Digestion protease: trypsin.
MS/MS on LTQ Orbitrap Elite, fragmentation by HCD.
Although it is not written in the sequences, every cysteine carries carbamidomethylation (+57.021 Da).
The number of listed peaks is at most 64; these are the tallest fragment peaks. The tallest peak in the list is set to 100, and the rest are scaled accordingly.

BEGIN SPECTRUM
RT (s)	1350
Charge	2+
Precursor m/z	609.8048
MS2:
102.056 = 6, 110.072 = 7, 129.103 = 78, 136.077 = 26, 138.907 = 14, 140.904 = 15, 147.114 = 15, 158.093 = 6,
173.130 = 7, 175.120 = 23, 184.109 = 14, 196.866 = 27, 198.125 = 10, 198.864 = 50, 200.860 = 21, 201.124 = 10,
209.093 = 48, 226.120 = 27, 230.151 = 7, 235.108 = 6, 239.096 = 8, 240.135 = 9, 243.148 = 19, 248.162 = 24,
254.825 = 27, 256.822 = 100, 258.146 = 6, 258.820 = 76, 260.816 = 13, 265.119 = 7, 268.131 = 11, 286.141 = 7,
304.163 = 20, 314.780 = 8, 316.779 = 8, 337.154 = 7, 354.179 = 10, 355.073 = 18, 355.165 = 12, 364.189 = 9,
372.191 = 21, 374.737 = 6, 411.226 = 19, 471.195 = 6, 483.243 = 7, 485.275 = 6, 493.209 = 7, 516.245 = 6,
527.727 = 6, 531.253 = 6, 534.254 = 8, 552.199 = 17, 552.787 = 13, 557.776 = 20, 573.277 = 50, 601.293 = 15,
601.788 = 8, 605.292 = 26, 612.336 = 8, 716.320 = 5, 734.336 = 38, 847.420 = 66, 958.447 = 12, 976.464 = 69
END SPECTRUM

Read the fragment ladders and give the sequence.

Precursor record: m/z 609.8048 | charge 2+ | neutral mass 1217.595 Da.

y series, reading in from the C-terminus, initial value water plus a proton (19.018):
y1 175.120: +156.102 = R
y2 304.163: +129.043 = E
y4 534.254: +230.091 = a gap that could be E + T, or M + V
y5 605.292: +71.038 = A
y6 734.336: +129.044 = E
y7 847.420: +113.084 = L/I
y8 976.464: +129.044 = E
Whole peptide (MH+) minus the last y ion: 242.14 = a gap that could be E + L/I, or K + N

The b series goes from the N-terminus, and its starting value is a proton (1.007):
b2 243.148: +242.141 = a gap that could be E + L/I, or K + N
b3 372.191: +129.043 = E
b4 485.275: +113.084 = L/I

The steps fix [gap 242.141]ELEA[gap 230.091]ER, where a mass stands for residues that they leave open. Any L could be I.

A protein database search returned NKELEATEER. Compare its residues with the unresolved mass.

242.141 Da is NK, whose residues add up to 242.138.
230.091 Da is TE, whose residues add up to 230.090.
Peptide mass: 1217.589 Da (calculated).

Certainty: high, 99%
Annotation:
imm. E 102.056
y1-NH3 158.093
y1 175.120
b2-NH3 226.120
b2 243.148
y2 304.163
b3-H2O 354.179
b3-NH3 355.165
b3 372.191
b4 485.275
y4-H2O 516.245
y4 534.254
y9++ 552.787
prec-NH3++ 601.293
y5 605.292
y6-H2O 716.320
y6 734.336
y7 847.420
y8-H2O 958.447
y8 976.464